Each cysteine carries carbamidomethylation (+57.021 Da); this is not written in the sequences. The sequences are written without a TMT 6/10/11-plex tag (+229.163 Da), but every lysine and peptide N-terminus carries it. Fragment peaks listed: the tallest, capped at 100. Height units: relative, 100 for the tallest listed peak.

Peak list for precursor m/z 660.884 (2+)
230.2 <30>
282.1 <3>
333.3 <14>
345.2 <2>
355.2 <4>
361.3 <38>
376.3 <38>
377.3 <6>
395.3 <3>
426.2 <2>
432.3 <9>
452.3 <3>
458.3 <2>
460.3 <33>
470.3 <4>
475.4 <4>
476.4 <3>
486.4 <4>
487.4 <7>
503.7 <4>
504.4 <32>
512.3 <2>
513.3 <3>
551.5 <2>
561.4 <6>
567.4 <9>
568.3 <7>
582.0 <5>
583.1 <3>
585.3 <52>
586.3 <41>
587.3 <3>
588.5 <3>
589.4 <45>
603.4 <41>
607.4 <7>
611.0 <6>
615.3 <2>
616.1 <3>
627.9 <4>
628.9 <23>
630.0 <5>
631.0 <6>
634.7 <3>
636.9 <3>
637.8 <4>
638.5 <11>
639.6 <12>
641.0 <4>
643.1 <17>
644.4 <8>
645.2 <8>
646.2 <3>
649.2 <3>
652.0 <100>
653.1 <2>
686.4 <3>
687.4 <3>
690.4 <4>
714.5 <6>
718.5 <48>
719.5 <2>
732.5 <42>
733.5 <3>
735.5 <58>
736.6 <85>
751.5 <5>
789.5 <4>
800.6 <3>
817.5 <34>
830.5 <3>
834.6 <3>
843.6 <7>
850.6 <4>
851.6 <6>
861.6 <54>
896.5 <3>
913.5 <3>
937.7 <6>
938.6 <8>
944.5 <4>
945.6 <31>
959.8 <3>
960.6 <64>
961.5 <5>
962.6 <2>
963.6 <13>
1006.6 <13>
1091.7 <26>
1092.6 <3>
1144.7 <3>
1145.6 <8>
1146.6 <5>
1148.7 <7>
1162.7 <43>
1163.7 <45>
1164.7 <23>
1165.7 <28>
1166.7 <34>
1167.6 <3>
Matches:
#1 MVEEVQK	high, 99%
Calculated mass: 1319.7525 Da | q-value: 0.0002 | Observed mass: 1319.753 Da
Interpreted peaks:
  376.3 y1+
  504.4 y2+
  603.4 y3+
  732.5 y4+
  861.6 y5+
  960.6 y6+
  361.3 b1+
  460.3 b2+
  589.4 b3+
  718.5 b4+
  817.5 b5+
  945.6 b6+
  486.4 y2-H2O+
  487.4 y2-NH3+
  714.5 y4-H2O+
  843.6 y5-H2O+
  333.3 a1+
  432.3 a2+
  561.4 a3+
  690.4 a4+
  789.5 a5+
  652.0 parent-H2O++
  377.3 y1+ M+1
  719.5 b4+ M+1
  733.5 y4+ M+1
  961.5 y6+ M+1

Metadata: The sample was prepared from Homo sapiens. Recorded for this sample: run type: fraction series; strain: Jurkat; material: cells; health: T-cell acute lymphoblastic leukemia cell line; time: 4 hours; tmt channels: vehicle (DMSO) x3, ALV1 1 µM, ALV2 1 µM; fraction: 19. Peptides were produced with trypsin as the protease. Spectra were acquired by CID fragmentation; the instrument was Orbitrap Fusion Lumos. Fragment tolerance: 0.5 m/z.